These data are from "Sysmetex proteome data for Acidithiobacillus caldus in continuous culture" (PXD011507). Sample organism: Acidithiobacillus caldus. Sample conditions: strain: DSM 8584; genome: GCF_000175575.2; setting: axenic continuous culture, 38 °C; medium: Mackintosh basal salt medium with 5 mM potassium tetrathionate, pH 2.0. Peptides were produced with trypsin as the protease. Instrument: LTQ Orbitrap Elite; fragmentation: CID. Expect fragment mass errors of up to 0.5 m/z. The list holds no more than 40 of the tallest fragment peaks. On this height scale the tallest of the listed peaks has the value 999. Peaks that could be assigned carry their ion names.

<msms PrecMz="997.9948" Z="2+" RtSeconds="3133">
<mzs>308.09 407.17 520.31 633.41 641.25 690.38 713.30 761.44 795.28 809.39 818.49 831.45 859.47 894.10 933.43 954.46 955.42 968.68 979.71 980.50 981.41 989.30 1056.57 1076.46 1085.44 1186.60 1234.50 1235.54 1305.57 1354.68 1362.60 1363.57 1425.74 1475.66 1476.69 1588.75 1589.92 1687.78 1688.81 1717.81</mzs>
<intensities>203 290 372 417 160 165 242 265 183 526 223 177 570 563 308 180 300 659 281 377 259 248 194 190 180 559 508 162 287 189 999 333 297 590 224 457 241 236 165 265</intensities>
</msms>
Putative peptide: unknown